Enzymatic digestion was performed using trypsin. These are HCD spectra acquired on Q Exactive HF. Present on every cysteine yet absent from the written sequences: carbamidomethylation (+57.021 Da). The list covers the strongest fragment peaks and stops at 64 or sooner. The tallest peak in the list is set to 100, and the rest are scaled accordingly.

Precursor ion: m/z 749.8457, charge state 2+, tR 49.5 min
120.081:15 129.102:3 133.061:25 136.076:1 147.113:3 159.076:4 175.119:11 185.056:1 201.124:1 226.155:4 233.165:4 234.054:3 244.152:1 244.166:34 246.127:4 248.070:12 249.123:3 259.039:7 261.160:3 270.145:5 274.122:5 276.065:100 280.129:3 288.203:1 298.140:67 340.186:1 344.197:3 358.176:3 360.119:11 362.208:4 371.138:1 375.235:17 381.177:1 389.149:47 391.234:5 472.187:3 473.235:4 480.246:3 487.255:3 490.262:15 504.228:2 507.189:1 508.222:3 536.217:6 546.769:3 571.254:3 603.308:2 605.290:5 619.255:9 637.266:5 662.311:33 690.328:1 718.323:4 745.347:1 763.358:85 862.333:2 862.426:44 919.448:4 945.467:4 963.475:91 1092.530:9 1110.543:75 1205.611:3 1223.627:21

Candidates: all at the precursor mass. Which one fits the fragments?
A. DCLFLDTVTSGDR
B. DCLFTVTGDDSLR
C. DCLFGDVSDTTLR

B

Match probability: 99%
Labelled peaks:
mz,ion
175.119,y1
288.203,y2
375.235,y3
490.262,y4
605.290,y5
662.311,y6
763.358,y7
862.426,y8
963.475,y9
1110.543,y10
1223.627,y11
276.065,b2
389.149,b3
536.217,b4
637.266,b5
473.235,y4-NH3
745.347,y7-H2O
945.467,y9-H2O
1092.530,y10-H2O
546.769,y10-H2O^2+
1205.611,y11-H2O
603.308,y11-H2O^2+
371.138,b3-H2O
619.255,b5-H2O
718.323,b6-H2O
248.070,a2
508.222,a4
159.076,int(TG)
201.124,int(TV)
233.165,int(LF-CO)
246.127,int(CL-CO)
249.123,int(FT)
261.160,int(LF)
274.122,int(CL)
344.197,int(LFT-H2O)
362.208,int(LFT)
120.081,imm(F)